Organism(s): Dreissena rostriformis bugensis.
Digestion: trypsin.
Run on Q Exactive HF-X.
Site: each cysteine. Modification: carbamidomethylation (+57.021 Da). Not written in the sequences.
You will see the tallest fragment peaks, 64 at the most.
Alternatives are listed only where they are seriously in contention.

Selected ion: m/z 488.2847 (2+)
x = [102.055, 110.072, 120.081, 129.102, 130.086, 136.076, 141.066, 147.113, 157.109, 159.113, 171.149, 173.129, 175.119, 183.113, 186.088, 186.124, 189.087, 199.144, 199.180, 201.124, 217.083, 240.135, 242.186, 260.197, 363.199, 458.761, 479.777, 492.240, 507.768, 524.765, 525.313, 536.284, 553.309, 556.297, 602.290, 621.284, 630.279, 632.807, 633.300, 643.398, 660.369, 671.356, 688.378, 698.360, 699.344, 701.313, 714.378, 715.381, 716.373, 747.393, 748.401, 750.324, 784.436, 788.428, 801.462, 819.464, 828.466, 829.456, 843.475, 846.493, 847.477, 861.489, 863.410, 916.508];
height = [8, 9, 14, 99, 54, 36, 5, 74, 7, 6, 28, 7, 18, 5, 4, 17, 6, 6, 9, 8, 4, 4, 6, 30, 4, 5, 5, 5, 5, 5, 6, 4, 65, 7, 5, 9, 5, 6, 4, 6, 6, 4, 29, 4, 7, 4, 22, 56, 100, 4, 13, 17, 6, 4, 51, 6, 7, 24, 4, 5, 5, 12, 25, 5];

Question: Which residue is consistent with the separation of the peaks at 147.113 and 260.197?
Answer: Spacing 113.084 -> leucine or isoleucine (L/I), residue mass 113.084.

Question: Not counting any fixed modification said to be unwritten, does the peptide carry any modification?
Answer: No reportable modification.

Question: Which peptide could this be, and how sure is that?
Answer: RPIGEYIK
Conf.: confident

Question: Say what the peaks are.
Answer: imm E 102.055; y1-H2O 129.102; y1-NH3 130.086; imm Y 136.076; y1 147.113; y2-H2O 242.186; y2 260.197; a5 525.313; b5-NH3 536.284; b5 553.309; a6 688.378; b6-H2O 698.360; b6-NH3 699.344; b6 716.373; a7 801.462; y7 819.464; b7 829.456

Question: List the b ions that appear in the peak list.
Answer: b5, b6 and b7.

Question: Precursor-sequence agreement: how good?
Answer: The theoretical value, m/z 488.2847, yields a relative error of -0.1 ppm.

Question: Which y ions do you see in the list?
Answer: y1, y2 and y7.

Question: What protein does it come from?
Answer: Uncharacterized protein (DPMN_134783, A0A9D4JF71, Dreissena polymorpha), residues 64 to 71.